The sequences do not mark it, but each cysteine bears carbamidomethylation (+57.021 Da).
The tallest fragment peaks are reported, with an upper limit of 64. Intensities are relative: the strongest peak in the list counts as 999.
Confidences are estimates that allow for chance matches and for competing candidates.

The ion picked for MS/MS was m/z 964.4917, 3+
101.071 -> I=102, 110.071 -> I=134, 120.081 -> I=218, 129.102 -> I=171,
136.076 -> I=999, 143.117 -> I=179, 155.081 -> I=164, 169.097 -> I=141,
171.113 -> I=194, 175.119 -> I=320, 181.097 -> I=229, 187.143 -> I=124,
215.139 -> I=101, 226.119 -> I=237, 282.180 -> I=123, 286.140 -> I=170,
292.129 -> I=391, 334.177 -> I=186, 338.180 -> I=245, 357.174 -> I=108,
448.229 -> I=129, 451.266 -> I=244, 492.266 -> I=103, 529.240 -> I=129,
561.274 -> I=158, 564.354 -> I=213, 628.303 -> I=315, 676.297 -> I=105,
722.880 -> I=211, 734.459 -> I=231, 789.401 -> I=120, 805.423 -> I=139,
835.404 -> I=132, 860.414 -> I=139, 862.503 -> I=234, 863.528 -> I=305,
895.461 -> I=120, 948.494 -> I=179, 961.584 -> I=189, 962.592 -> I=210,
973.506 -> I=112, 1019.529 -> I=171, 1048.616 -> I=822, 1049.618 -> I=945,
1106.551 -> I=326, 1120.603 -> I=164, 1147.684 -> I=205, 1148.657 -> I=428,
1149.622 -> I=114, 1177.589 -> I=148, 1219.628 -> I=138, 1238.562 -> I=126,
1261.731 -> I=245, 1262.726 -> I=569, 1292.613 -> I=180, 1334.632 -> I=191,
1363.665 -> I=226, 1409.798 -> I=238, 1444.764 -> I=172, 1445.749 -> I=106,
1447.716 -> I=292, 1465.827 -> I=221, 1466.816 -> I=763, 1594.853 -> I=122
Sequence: VADALANAAGHLDDLPGALSALS(fo)DLHAHK, probability 40%
Fragment assignments: {"492.266": "y4", "835.404": "y7", "948.494": "y8", "1019.529": "y9", "1106.551": "y10", "1444.764": "y14", "722.880": "y14^2+", "171.113": "b2", "286.140": "b3", "357.174": "b4", "1334.632": "b14", "1447.716": "b15", "129.102": "y1-H2O", "338.180": "y3-NH3", "143.117": "a2", "110.071": "Imm-H"}

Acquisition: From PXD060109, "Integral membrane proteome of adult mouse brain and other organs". The biological source of the sample is Mus musculus. Sample conditions: genotype: wild type; material: spleen; extract: integral membrane fraction (carbonate-extracted); time: adult. Protease: trypsin.